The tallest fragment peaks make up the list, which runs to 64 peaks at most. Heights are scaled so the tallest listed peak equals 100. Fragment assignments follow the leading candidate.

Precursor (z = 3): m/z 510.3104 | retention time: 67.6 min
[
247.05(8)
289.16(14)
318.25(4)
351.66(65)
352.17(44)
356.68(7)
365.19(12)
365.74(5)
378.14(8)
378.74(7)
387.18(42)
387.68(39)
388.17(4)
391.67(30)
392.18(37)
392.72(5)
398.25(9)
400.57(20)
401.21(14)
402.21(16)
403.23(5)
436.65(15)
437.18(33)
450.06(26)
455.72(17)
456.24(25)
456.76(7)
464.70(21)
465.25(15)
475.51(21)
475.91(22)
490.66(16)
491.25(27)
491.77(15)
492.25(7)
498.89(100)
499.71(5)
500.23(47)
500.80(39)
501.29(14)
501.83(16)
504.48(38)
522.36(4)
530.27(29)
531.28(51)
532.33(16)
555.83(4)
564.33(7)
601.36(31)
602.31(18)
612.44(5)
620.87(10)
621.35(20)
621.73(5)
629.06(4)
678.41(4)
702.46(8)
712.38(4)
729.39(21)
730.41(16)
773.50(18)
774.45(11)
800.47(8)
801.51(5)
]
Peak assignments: 289.16 (y2 +NR) | 402.21 (y3 +L) | 530.27 (y4 +Q) | 601.36 (y5 +A) | 365.19 (y6^2+ +Q) | 531.28 (b2 +(+304.21)-LL) | 464.70 (b6^2+) | 500.80 (b7^2+ +A) | 564.33 (b8^2+ +Q) | 621.35 (b9^2+ +L) | 455.72 (b6-H2O^2+) | 400.57 (y7^2+ or b5^2+) | 729.39 (y6 or b4) | 800.47 (b5 or y7) | 504.48 (precursor-H2O^3+) | 403.23 (y3 isotope) | 532.33 (b2 isotope)
Candidate sequences:
1. (+304.21)-LLPTAQAQLNR, almost certain, 99%
Modified residues: a TMTpro tag on the N-terminus
Calculated monoisotopic mass: 1527.9058 Da
Precursor error: +2.4 ppm
Explained intensity: 30%
Bonds covered: 6 of 10
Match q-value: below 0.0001
Observed mass: 1527.909 Da
Residues whose order the peaks leave open: L1-L2, P3-A5, N10-R11

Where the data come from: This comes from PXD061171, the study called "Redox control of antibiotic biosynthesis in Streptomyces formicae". The sample analysed here came from Streptomyces formicae. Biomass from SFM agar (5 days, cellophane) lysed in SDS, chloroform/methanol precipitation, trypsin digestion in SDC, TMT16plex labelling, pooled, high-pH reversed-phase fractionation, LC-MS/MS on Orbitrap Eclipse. Conditions of this sample: material: whole-cell biomass; medium: SFM agar; time: 5 days growth. Cleavage enzyme: trypsin. MS instrument: Orbitrap Eclipse | fragmentation: CID. Fragment masses are of low resolution, good to about 0.5 m/z.